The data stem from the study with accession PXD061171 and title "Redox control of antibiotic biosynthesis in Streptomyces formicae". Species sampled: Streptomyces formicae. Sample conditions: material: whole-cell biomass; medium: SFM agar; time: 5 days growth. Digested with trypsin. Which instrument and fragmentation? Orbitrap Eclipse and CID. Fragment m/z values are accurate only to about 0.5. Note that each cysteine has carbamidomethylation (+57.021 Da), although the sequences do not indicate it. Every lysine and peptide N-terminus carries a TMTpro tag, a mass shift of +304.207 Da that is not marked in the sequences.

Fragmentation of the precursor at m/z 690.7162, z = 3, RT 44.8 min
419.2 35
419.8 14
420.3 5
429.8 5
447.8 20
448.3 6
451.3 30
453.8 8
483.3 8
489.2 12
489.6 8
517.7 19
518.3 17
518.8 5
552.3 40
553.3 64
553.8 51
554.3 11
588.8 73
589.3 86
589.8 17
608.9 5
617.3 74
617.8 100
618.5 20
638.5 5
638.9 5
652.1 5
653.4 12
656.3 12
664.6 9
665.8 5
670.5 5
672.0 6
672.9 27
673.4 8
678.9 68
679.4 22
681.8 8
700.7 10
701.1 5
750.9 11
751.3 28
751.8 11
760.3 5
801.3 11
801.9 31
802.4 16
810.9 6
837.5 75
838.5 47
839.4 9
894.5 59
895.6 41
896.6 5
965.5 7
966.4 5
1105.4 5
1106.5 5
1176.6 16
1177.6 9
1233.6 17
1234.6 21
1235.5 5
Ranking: {"TPSSSAAAGAAGPSTTK": "very high, 99%"}
Mods: only the fixed ones; Monoisotopic mass: 2069.1250 Da; Error: +0.9 ppm; Cleavages seen: 8 of 16; Order not fixed by the main ion series: T1-A8, P13-S14
Fragment ions:
| m/z | ion |
|---|---|
| 451.3 | y1 |
| 552.3 | y2 |
| 653.4 | y3 |
| 837.5 | y5 |
| 419.2 | y5(2+) |
| 894.5 | y6 |
| 447.8 | y6(2+) |
| 965.5 | y7 |
| 483.3 | y7(2+) |
| 489.2 | b8(2+) |
| 517.7 | b9(2+) |
| 1105.4 | b10 |
| 553.3 | b10(2+) |
| 1176.6 | b11 |
| 588.8 | b11(2+) |
| 1233.6 | b12 |
| 617.3 | b12(2+) |
| 750.9 | b15-18(2+) |
| 801.3 | b16-18(2+) |
| 838.5 | y5 13C |
| 895.6 | y6 13C |
| 966.4 | y7 13C |
| 1177.6 | b11 13C |